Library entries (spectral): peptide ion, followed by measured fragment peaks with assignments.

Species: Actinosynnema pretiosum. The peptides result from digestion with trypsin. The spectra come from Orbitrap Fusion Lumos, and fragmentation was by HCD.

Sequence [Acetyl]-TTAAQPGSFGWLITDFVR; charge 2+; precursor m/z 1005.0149
120.080	10	immonium F
145.096	8	int(TA-28)
155.081	12	int(PG)
159.091	10	immonium W
173.091	11	int(TA)
175.119	35	y1
183.075	11	?
209.092	84	?
219.148	9	?
224.102	9	int(PGS-18)
227.102	98	b2-18
242.113	13	int(PGS)
244.106	10	int(GW)
245.112	22	b2
252.134	12	?
257.160	8	y2-17
270.145	14	?
280.128	19	?
298.139	100	b3-18
316.149	99	b3
357.192	12	int(GWL)
364.147	10	int(TDF)
387.186	16	b4
421.255	74	y3
604.286	21	?
632.282	12	int(PGSFGW)
637.326	15	y5
717.367	12	?
745.362	10	?
750.419	18	y6
863.499	18	y7
1106.600	17	y9
1107.604	26	?
1253.659	8	y10
1254.659	11	y10 isotope
1341.688	9	?
1398.716	12	?
1477.750	8	y13-17
1494.772	31	y13
1495.769	76	?
Probability correct: 0.90

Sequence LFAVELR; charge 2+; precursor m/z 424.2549
110.071	12	?
120.080	96	immonium F
126.127	40	?
127.131	51	?
129.101	6	?
143.118	15	int(AV-28)
148.803	10	?
148.835	12	?
156.112	7	?
158.092	17	y1-17
161.092	12	?
171.112	20	int(AV)
172.152	14	?
175.118	48	y1
191.117	8	int(FA-28)
215.138	9	?
219.112	13	int(FA)
226.162	100	?
229.118	7	int(VE)
233.164	52	a2
246.103	66	?
261.159	16	b2
271.176	24	y2-17
288.202	63	y2
297.235	41	?
300.154	18	int(AVE)
311.250	13	?
317.139	7	?
324.246	6	?
325.230	89	?
335.149	14	?
339.244	13	?
360.156	12	?
380.237	5	?
382.205	9	?
396.259	16	?
417.248	12	y3
516.314	25	y4
587.350	92	y5
734.418	35	y6
Probability correct: 0.99